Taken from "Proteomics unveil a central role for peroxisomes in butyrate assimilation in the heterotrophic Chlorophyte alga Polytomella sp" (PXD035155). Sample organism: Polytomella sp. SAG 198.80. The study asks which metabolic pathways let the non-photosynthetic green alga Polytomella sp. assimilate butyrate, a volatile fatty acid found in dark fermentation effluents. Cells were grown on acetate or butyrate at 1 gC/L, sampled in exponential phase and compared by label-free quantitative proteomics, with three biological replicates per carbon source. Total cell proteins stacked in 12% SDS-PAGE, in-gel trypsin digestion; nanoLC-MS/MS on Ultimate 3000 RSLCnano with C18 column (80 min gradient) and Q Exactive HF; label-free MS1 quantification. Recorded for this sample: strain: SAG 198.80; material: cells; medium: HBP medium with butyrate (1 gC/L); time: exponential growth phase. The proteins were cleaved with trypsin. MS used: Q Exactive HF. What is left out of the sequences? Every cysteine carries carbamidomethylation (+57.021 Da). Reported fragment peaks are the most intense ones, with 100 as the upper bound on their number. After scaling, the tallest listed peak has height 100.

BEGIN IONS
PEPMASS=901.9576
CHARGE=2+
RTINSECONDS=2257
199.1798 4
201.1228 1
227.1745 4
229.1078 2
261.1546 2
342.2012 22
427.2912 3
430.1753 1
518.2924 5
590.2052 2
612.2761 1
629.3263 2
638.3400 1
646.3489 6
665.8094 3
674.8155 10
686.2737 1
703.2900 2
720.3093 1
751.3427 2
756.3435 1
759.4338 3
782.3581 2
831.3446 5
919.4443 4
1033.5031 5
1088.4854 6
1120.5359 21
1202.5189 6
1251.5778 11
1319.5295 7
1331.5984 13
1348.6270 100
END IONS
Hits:
1. LIDIPMSNCIQSGINK (0.99)
Elemental formula: C76H131N21O25S2 | Monoisotopic mass: 1801.9066 Da | Observed mass: 1801.901 Da | Residues the ladder does not order: N8-C9, S12-I14, N15-K16
Labelled peaks: 199.18 a2; 227.17 b2; 261.15 y2; 342.20 b3; 430.18 int PMSN; 518.29 y5; 590.21 int PMSNC; 629.33 y6-NH3; 646.35 y6; 665.81 y12-H2O++; 674.82 y12++; 703.29 int PMSNCI; 759.43 y7; 1033.50 y9; 1120.54 y10; 1251.58 y11; 1331.60 y12-NH3; 1348.63 y12